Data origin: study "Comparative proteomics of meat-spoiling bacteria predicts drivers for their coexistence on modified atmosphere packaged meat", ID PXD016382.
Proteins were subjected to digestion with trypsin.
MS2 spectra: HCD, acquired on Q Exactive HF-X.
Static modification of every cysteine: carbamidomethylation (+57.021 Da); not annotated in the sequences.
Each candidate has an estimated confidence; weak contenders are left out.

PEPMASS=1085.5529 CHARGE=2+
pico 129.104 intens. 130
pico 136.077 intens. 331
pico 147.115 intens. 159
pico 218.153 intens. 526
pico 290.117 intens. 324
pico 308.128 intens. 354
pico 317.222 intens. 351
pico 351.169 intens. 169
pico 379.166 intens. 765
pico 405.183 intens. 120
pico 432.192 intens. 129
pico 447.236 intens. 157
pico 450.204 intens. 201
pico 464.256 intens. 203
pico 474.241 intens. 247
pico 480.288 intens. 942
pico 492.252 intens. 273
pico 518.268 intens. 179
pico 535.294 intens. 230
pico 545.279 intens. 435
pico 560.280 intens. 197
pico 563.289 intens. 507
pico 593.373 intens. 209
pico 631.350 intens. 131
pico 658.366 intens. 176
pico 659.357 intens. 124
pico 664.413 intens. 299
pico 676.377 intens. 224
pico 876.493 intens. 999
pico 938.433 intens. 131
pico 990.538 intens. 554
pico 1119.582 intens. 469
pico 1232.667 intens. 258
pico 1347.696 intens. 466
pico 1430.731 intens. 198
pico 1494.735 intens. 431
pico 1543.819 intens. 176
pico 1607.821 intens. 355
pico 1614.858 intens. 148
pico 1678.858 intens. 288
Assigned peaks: 129.104 (y1-H2O) | 136.077 (imm. Y) | 147.115 (y1) | 218.153 (y2) | 290.117 (b3-H2O) | 308.128 (b3) | 317.222 (y3) | 351.169 (a4) | 379.166 (b4) | 464.256 (a5) | 474.241 (b5-H2O) | 480.288 (y4) | 492.252 (b5) | 535.294 (a6) | 545.279 (b6-H2O) | 560.280 (PDAIY internal) | 563.289 (b6) | 593.373 (y5) | 658.366 (b7-H2O) | 664.413 (y6) | 676.377 (b7) | 876.493 (y8) | 938.433 (b9) | 990.538 (y9) | 1119.582 (y10) | 1232.667 (y11) | 1347.696 (y12) | 1430.731 (y13-CH4SO) | 1494.735 (y13) | 1543.819 (y14-CH4SO) | 1607.821 (y14) | 1614.858 (y15-CH4SO) | 1678.858 (y15)
Best match: GSYALALM[Oxidation]DLENPDAIYVAK
P(correct): 0.99
Close rivals: none
PTMs: oxidation on M8; Calculated monoisotopic mass: 2169.0664 Da; Precursor error: +11.5 ppm; Explained intensity: 92%; Bond coverage: 16 of 19; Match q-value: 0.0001; Protein: Glutamine--fructose-6-phosphate aminotransferase [isomerizing] (glmS, A0AAW9JYT9)